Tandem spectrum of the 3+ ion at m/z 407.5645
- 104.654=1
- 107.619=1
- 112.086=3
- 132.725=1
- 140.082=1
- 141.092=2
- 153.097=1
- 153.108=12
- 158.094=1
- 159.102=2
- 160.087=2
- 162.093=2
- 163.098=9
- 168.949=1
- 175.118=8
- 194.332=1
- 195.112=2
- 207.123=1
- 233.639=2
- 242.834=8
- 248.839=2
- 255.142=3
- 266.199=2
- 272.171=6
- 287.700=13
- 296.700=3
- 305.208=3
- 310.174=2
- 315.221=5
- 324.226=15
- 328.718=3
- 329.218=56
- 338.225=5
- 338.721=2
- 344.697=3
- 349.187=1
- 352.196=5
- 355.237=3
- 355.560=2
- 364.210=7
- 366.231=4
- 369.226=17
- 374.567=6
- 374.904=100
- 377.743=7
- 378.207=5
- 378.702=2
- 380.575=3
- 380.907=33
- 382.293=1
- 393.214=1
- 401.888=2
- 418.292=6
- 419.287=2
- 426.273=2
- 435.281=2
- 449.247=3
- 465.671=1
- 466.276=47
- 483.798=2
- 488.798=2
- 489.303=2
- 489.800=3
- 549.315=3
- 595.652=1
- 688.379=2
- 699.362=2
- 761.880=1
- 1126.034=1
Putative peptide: [+304.2054]-IRT[+79.9663]PPPR (0.99)
Modified residues: an iTRAQ 8-plex tag on the N-terminus and phosphorylation on T3; Calculated mass: 1219.6745 Da; Error: -2.3 ppm; Bond coverage: 6 of 6; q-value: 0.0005; Source protein: 40S ribosomal protein S26 (PTTT1_LOCUS31179, A0A8J9X8G4); Position in protein: 94-100; Organism: Phaeodactylum tricornutum; Neutral mass: 1219.672 Da
Annotated peaks: [(374.90, "prec-H3PO4³⁺"), (329.22, "b3-H3PO4²⁺"), (466.28, "y4"), (369.23, "y3"), (287.70, "b2²⁺"), (175.12, "y1"), (377.74, "b4-H3PO4²⁺"), (418.29, "b1"), (272.17, "y2"), (378.21, "b3²⁺"), (352.20, "y3-NH3"), (255.14, "y2-NH3"), (112.09, "Imm-R-NH3"), (549.32, "y5-H3PO4"), (305.21, "intact tag"), (449.25, "y4-NH3"), (195.11, "internal PP"), (426.27, "b5-H3PO4²⁺"), (233.64, "y4²⁺"), (401.89, "prec-NH3³⁺"), (158.09, "y1-NH3")]

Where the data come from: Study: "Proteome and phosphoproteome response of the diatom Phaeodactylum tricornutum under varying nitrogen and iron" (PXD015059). Organism: Phaeodactylum tricornutum. Sample details: material: cells. The proteins underwent trypsin digestion. The mass spectrometer was LTQ Orbitrap Velos.